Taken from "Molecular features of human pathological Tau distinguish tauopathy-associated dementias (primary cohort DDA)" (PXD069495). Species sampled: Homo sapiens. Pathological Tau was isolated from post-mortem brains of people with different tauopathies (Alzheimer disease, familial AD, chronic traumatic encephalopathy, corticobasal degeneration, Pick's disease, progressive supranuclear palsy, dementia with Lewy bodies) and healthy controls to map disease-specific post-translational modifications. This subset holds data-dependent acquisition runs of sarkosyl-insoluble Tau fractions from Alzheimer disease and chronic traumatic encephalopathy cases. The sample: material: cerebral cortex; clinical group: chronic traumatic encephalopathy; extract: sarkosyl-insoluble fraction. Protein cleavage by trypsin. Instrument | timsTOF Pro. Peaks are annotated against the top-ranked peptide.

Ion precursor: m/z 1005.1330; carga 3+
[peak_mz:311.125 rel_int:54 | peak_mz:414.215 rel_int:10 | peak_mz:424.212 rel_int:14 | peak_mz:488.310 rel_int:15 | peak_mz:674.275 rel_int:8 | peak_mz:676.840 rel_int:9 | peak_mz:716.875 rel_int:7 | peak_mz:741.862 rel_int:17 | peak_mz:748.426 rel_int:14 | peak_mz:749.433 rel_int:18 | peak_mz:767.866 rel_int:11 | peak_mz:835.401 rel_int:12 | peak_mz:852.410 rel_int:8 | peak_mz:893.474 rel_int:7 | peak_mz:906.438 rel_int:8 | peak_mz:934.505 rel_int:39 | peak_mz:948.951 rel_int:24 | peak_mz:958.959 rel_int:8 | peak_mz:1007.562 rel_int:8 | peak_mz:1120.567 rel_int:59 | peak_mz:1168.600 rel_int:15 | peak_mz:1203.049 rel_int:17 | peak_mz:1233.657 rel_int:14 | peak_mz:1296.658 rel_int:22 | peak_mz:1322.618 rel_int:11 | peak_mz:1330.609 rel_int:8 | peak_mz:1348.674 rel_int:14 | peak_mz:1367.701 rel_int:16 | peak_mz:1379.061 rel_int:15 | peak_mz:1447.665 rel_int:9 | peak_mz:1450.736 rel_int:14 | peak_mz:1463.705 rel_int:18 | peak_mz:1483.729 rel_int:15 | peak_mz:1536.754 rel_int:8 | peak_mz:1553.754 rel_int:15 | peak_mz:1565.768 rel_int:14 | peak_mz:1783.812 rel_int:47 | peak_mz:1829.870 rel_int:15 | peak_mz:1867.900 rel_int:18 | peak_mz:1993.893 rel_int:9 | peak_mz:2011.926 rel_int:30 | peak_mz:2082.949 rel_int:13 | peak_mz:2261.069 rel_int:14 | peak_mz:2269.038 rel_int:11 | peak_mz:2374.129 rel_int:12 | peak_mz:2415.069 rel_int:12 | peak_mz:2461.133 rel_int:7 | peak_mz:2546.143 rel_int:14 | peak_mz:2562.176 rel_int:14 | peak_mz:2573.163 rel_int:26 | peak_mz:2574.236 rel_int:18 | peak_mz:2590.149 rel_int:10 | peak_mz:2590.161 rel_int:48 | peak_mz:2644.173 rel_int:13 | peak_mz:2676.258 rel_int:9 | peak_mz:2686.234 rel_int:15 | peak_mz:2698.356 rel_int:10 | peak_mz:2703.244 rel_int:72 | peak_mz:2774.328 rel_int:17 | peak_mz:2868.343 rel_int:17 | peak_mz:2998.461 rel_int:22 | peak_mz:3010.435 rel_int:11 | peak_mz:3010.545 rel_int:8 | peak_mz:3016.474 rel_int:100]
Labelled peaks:
311.125: y2 +YE
424.212: y3 +I
2415.069: y19
1450.736: b12
1565.768: b13 +D
1829.870: b15 +YT
958.959: b16^2 +S
2590.161: b21
2703.244: b22 +I
716.875: b12-H2O^2
906.438: b15-H2O^2
2573.163: b21-NH3
2686.234: b22-NH3
2562.176: a21
414.215: internal NWI
Peptide: EIGLWFHPEELVDYTSC(+71.04)AQNWIYE (probable, 90%)
Modified residues: propionamide on C17
Chemical formula: C140H193N31O42S
Calculated mass: 3012.3640 Da
Mass error: +4.4 ppm
Protein: Nucleoside diphosphate kinase A (NME1, P15531)
Protein positions: 129-152
Organism: Homo sapiens